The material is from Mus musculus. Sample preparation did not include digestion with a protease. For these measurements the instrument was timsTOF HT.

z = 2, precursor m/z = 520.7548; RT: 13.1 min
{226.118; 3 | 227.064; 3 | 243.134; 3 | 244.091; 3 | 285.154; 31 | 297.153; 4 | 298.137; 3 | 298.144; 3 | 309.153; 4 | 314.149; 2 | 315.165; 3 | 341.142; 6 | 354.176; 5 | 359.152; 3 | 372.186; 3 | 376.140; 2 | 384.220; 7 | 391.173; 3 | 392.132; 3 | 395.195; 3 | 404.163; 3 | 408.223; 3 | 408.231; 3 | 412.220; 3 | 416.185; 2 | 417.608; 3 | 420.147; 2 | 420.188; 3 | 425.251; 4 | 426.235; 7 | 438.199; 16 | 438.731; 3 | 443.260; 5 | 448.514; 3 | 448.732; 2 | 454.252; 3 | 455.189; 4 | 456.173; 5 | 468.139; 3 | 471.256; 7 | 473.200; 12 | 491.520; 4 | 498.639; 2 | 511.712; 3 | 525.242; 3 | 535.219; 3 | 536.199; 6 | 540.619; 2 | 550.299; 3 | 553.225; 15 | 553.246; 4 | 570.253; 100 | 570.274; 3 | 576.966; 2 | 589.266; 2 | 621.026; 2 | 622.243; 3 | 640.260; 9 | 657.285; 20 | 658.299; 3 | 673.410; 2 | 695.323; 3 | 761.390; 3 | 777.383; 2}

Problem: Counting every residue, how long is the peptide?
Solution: The peptide is 10 residues long.

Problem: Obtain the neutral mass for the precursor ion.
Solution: 1039.495 Da, obtained as 2 × (m/z − 1.00728).

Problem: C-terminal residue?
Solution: Asparagine (N).

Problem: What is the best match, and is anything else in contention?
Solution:
- GVQVSPPNEN: 0.99

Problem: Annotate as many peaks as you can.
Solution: 473.200 [y4+]; 570.253 [y5+ +P]; 657.285 [y6+ +S]; 285.154 [b3+ +GVQ]; 384.220 [b4+ +V]; 471.256 [b5+ +S]; 244.091 [y2-H2O+]; 455.189 [y4-H2O+]; 456.173 [y4-NH3+]; 553.225 [y5-NH3+]; 640.260 [y6-NH3+]; 550.299 [b6-H2O+]; 761.390 [b8-H2O+]; 443.260 [a5+]; 315.165 [QVS internal]; 412.220 [QVSP internal]; 438.199 [PPNE internal]